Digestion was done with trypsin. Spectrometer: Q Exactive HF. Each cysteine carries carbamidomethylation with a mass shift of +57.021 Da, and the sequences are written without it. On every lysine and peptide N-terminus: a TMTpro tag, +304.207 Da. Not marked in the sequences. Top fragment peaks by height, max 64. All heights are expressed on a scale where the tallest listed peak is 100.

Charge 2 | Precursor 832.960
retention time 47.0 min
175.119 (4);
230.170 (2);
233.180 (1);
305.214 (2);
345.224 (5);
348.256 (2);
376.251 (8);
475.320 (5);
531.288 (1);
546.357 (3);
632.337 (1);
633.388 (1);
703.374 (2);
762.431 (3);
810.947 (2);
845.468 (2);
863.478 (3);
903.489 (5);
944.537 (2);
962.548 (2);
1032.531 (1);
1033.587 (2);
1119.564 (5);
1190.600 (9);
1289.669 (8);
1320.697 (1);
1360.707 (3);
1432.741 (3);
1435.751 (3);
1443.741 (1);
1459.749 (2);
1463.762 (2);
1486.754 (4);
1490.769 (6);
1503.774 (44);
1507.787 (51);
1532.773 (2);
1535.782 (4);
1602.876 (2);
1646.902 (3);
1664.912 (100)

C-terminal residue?
R, that is, arginine.

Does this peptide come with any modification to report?
No reportable modification.

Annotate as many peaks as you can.
175.119	y1 +R
345.224	y3 +GL
531.288	y5 +GE
632.337	y6 +T
703.374	y7 +A
903.489	y9 +TV
1032.531	y10 +E
1119.564	y11 +S
1190.600	y12 +A
1289.669	y13 +V
376.251	b1 +A
475.320	b2 +V
546.357	b3 +A
633.388	b4 +S
762.431	b5 +E
863.478	b6 +T
962.548	b7 +V
1033.587	b8 +A
1320.697	b11 +TGE
845.468	b6-H2O
944.537	b7-H2O
348.256	a1
1664.912	p
305.214	whole tag

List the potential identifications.
AVASETVATGEGLR
Est. probability: 99%
Other contenders: n/a

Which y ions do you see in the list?
y1, y3, y5, y6, y7, y9, y10, y11, y12 and y13.

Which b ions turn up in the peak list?
b1, b2, b3, b4, b5, b6, b7, b8 and b11.